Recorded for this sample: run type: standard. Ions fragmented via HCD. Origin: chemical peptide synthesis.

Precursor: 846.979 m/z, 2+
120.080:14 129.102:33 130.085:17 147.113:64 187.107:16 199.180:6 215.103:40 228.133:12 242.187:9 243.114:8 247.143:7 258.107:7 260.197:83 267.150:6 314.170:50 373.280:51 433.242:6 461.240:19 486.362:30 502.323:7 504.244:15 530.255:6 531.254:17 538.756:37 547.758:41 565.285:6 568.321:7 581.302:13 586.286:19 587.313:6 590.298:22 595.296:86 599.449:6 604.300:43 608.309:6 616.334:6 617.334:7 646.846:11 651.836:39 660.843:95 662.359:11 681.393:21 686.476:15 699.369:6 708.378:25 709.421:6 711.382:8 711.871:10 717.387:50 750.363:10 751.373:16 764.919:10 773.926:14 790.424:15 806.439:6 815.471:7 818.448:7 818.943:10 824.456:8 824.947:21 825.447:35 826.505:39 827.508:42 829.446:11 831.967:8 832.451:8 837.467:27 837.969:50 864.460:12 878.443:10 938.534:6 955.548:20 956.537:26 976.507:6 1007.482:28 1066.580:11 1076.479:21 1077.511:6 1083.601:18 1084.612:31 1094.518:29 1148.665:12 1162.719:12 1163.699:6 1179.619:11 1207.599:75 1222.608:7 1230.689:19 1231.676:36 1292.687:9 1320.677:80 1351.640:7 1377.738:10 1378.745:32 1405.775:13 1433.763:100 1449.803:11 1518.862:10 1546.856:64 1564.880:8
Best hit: SRTGEFSLESILLLK
Confidence in the match: near certain, 99%
PTMs: none; Molecular formula: C76H129N19O24; Calculated mass: 1691.9458 Da; Bonds covered: 9 of 14; Order not fixed by the main ion series: S1-R2, T3-E5, F6-L8
Fragment assignments:
m/z 147.113: y(1) +K
m/z 260.197: y(2) +L
m/z 373.280: y(3) +L
m/z 486.362: y(4) +L
m/z 599.449: y(5) +I
m/z 686.476: y(6) +S
m/z 1162.719: y(10)
m/z 1449.803: y(13) +TGE
m/z 531.254: b(5)
m/z 878.443: b(8) +FSL
m/z 1007.482: b(9) +E
m/z 504.244: b(9)^2+
m/z 1094.518: b(10) +S
m/z 547.758: b(10)^2+
m/z 1207.599: b(11) +I
m/z 604.300: b(11)^2+
m/z 1320.677: b(12) +L
m/z 660.843: b(12)^2+
m/z 1433.763: b(13) +L
m/z 717.387: b(13)^2+
m/z 1546.856: b(14) +L
m/z 773.926: b(14)^2+
m/z 129.102: y(1)-18
m/z 130.085: y(1)-17
m/z 242.187: y(2)-18
m/z 538.756: b(10)-18^2+
m/z 595.296: b(11)-18^2+
m/z 651.836: b(12)-18^2+
m/z 708.378: b(13)-18^2+
m/z 764.919: b(14)-18^2+
m/z 1292.687: a(12)
m/z 1405.775: a(13)
m/z 1518.862: a(14)
m/z 837.969: prec-18^2+
m/z 120.080: F immonium